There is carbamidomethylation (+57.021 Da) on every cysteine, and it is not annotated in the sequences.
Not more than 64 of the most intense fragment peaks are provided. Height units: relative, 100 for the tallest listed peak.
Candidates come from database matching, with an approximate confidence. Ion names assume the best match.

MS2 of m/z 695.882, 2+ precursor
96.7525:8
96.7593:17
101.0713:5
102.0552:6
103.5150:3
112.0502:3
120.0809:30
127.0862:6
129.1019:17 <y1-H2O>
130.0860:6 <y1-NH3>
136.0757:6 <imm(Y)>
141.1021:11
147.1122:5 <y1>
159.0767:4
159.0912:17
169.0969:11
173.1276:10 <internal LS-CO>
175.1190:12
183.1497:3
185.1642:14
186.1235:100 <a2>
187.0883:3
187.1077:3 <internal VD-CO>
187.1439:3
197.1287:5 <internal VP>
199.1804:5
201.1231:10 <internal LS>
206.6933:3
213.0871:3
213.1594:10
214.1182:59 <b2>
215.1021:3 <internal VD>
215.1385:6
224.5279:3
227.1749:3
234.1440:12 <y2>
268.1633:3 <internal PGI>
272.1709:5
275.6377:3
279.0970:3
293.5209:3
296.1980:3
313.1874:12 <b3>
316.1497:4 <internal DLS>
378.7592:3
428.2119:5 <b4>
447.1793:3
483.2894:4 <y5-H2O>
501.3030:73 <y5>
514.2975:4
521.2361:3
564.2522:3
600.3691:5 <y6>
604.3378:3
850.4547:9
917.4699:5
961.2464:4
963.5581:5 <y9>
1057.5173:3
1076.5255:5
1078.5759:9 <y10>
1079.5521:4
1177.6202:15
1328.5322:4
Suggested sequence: NVVDLSYVPGISK, 99%
Share of listed intensity explained: 57%
Bonds covered: 7 of 12
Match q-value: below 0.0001
Protein: Vacuolar protein sorting-associated protein 45 (TRIADDRAFT_22566, B3RRU0)
Neutral mass: 1389.749 Da
Order not shown by the fragments: N1-V2, L5-Y7, P9-I11

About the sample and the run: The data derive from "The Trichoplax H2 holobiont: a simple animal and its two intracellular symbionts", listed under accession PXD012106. Species sampled: Trichoplax sp. H2. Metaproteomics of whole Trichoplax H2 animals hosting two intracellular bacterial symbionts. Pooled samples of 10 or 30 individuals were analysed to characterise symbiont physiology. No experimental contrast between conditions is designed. Conditions of this sample: material: whole animals. The proteins had been digested by trypsin. Fragmentation was carried out by HCD, with Q Exactive as the instrument.